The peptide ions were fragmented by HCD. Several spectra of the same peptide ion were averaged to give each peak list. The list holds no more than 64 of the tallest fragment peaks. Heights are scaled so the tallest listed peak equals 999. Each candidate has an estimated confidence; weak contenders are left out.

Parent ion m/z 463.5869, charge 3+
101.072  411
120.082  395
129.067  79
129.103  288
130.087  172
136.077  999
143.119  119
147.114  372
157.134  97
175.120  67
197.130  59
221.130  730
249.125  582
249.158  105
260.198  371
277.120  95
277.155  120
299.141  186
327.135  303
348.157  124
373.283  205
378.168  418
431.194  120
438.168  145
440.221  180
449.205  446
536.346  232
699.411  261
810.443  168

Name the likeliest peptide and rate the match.
TFEAIQYYLLK
ID confidence: 0.99
Also possible: none

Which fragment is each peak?
136.077 -> imm. Y, 221.130 -> a2, 249.125 -> b2, 449.205 -> b4, 378.168 -> b3, 101.072 -> imm. Q, 120.082 -> imm. F, 147.114 -> y1, 260.198 -> y2, 327.135 -> internal-YY, 129.103 -> y1-18, 699.411 -> y5, 536.346 -> y4, 373.283 -> y3, 299.141 -> internal-YY-28, 440.221 -> internal-YYL, 130.087 -> y1-17, 810.443 -> y6-17, 348.157 -> internal-FEA, 277.155 -> internal-YL, 431.194 -> b4-18, 249.158 -> internal-YL-28, 277.120 -> internal-FE

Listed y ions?
y1, y2, y3, y4 and y5.

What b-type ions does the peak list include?
b2, b3 and b4.

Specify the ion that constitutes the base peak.
mz=136.077; ion=imm. Y; description=the immonium ion of tyrosine